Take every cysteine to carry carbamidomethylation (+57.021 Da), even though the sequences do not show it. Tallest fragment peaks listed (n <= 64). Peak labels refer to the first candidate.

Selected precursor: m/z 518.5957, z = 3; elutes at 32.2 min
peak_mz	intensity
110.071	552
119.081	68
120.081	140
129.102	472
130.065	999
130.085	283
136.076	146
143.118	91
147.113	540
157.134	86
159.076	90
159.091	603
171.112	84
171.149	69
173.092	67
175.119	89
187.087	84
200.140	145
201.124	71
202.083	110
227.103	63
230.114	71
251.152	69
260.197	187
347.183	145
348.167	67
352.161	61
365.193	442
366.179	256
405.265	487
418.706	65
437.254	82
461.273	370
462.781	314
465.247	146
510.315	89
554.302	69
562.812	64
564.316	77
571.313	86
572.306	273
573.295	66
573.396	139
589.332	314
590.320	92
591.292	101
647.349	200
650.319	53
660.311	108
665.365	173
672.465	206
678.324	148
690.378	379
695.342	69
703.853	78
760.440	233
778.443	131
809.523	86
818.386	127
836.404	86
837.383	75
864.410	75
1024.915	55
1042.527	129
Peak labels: 110.071: imm H; 129.102: y(1)-H2O; 130.085: y(1)-NH3; 147.113: y(1); 159.091: imm W; 200.140: a(2); 202.083: internal SN; 227.103: internal PE; 230.114: internal TQ; 251.152: internal LH; 260.197: y(2); 347.183: b(3)-H2O; 348.167: b(3)-NH3; 365.193: b(3); 461.273: y(4); 571.313: y(5)-H2O; 572.306: y(5)-NH3; 589.332: y(5); 591.292: b(5); 660.311: b(6)-H2O; 678.324: b(6); 690.378: y(6); 695.342: b(12)-H2O^2; 836.404: a(7); 864.410: b(7)
Best hit: NLHPESWTQSNIK (confidence 99%)
Chemical formula: C68H104N20O22
Theoretical neutral mass: 1552.7634 Da
Explained intensity: 51%
Bond coverage: 8 of 12
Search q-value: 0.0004
Protein match: Probable leucine--tRNA ligase, mitochondrial (Lars2, Q8VDC0)
Taxon: Mus musculus
Neutral mass: 1552.765 Da
Looks chimeric with: LDHVVTIIK/2 at m/z 519.32, with 366.179: b(3); 465.247: b(4); 564.316: b(5); 573.396: y(5); 665.365: b(6); 672.465: y(6); 778.443: b(7); 809.523: y(7)

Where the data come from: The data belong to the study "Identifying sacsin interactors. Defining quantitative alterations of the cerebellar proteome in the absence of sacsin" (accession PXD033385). The study's record names Homo sapiens and Mus musculus. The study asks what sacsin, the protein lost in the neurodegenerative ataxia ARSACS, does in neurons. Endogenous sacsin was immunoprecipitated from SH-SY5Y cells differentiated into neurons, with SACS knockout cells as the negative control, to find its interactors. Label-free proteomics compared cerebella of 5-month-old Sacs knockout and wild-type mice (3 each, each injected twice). Experimental condition: strain: C57BL/6; material: cerebellum; genotype: Sacs knockout; extract: whole tissue lysate (8 M urea); method: Orbitrap Exploris 480. The enzyme used for digestion was trypsin. Dissociation method: HCD.